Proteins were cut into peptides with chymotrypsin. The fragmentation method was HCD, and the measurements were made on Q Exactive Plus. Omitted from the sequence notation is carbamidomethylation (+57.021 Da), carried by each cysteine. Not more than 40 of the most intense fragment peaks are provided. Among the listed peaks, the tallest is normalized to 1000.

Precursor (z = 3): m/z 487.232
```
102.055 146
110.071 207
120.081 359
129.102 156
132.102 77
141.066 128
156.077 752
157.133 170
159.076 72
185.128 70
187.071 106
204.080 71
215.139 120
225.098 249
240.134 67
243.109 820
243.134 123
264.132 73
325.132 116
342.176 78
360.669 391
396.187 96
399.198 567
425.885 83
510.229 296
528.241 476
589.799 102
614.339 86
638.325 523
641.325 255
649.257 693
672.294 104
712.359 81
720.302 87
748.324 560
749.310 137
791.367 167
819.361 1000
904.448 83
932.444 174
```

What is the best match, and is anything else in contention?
{"FDRDDVALEGVSH": "very strong, 99%"}

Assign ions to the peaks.
819.361  b7
243.109  y2
156.077  y1
649.257  b5
399.198  y4
748.324  b6
528.241  y5
120.081  imm. F
510.229  y5-H2O
641.325  y6
225.098  y2-H2O
110.071  imm. H
932.444  b8
157.133  int. AL-CO
791.367  a7
102.055  imm. E
243.134  int. LE
215.139  int. LE-CO
325.132  b5^2+
187.071  int. EG
904.448  a8
712.359  y7
342.176  y3
159.076  int. EG-CO
185.128  int. AL